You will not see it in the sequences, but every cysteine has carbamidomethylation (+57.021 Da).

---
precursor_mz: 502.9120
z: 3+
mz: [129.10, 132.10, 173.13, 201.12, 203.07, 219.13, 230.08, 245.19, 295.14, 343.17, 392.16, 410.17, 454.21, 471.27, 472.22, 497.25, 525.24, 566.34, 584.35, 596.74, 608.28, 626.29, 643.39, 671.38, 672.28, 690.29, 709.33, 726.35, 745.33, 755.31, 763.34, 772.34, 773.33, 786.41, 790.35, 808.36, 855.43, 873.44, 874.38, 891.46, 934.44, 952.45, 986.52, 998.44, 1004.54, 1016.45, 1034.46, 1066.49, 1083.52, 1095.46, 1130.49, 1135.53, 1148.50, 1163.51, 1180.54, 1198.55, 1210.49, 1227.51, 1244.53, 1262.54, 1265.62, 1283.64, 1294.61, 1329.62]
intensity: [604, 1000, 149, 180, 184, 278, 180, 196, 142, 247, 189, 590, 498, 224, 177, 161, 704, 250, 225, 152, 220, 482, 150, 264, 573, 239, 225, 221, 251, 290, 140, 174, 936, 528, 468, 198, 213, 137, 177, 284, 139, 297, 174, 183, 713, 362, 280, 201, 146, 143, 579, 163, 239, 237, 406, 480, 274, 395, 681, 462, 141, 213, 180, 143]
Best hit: EGERAM(ox)TKDNNLL
Posterior probability: 99%
Modifications: oxidation on M6
Chemical formula: C60H103N19O24S
Calculated mass: 1505.7144 Da
Explained intensity: 42%
Backbone bonds with an ion: 6 of 12
Source protein: Heat shock protein hsp-1 (hsp-1, P09446)
Position in protein: 445-457
Fragment ions: 132.10 is y1, 245.19 is y2, 343.17 is internal-GER, 454.21 is b4-H2O, 472.22 is b4, 525.24 is b5-H2O, 626.29 is b6-CH4SO, 672.28 is b6-H2O, 690.29 is b6, 773.33 is b7-H2O, 855.43 is b8-CH4SO, 1016.45 is b9-H2O, 1034.46 is b9, 1130.49 is b10-H2O, 1148.50 is b10, 1198.55 is b11-CH4SO, 1244.53 is b11-H2O, 1262.54 is b11

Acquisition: The sample material stems from Caenorhabditis elegans. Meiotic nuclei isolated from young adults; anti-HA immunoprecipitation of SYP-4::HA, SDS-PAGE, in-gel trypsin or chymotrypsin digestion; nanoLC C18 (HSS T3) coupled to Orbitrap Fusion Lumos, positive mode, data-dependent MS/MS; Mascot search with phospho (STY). Sample details: strain: syp-4::ha(ie29); gfp::cosa-1(meIs8); genotype: HA-tagged SYP-4, GFP-tagged COSA-1; material: meiotic nuclei from germline; time: young adult (48 hours after L1); medium: peptone-enriched nematode growth medium with E. coli OP50; treatment: bait: anti-HA antibody (SYP-4::HA); extract: anti-HA immunoprecipitation, in-gel digestion. For digestion, chymotrypsin was used.